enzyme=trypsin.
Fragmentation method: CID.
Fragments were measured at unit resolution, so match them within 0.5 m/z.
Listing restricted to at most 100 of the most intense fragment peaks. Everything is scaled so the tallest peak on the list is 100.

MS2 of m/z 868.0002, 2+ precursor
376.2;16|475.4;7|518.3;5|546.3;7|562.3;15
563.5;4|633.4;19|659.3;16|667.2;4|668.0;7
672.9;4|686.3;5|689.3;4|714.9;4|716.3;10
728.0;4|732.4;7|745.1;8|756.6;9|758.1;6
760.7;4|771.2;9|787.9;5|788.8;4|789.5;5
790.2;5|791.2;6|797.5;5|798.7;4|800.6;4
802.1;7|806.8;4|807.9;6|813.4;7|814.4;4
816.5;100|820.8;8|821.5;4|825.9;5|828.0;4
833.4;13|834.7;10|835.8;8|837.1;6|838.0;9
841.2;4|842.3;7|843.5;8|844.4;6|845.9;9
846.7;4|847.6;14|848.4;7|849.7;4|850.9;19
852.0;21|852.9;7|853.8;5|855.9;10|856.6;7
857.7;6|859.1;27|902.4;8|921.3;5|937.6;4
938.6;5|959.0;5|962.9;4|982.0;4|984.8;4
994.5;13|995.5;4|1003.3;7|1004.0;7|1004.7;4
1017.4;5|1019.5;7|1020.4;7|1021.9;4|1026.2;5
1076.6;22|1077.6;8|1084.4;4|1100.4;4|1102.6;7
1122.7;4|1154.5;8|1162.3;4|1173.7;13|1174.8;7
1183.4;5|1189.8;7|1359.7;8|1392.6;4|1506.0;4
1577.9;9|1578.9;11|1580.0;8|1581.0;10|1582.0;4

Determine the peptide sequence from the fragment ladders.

The precursor at m/z 868.0002, charge 2+, has a neutral mass of 1733.986 Da.

y series (read from the C-terminus; start 19.018, water plus a proton):
y1 376.2: +357.2 = K(+229.16)
y2 562.3: +186.1 = W
y3 633.4: +71.1 = A
y4 732.4: +99.0 = V
y5 833.4: +101.0 = T
y6 1019.5: +186.1 = W
y7 1076.6: +57.1 = G
From the last y ion to the whole peptide (MH+): 658.4 = a stretch of undetermined residues

Stepping through the b ions from the N-terminus, beginning from a proton (1.007):
b? 475.4: +474.4 = perhaps M + N, after taking off the terminal +229.16 (order unknown)
b? 546.3: +70.9 = A
b? 659.3: +113.0 = L/I
b? 716.3: +57.0 = G
b? 902.4: +186.1 = W
b? 1102.6: +200.2 = perhaps A + E, or L/I + S, or T + V (order unknown)
b? 1173.7: +71.1 = A
b? 1359.7: +186.0 = W
Beyond the last b ion, up to the whole peptide (MH+, less water): 357.3 = K(+229.16)

From these steps alone: <gap 474.4>ALGWTVAWK[+229.1629]. Mass does not tell L from I, so L stands for either.

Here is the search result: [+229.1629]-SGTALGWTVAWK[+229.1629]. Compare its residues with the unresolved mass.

[+229.1629]-SGT weighs 474.264, for the gap of 474.4.
Calculated mass 1733.987 Da; observed 1733.986 Da.

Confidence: 99%
Peak assignments:
376.2 y1
562.3 y2
633.4 y3
732.4 y4
833.4 y5
1019.5 y6
1076.6 y7
475.4 b3
546.3 b4
659.3 b5
716.3 b6
902.4 b7
1102.6 b9
1173.7 b10
1359.7 b11
816.5 y5-NH3
518.3 a4
859.1 p-H2O++
563.5 y2 isotope
1077.6 y7 isotope
1174.8 b10 isotope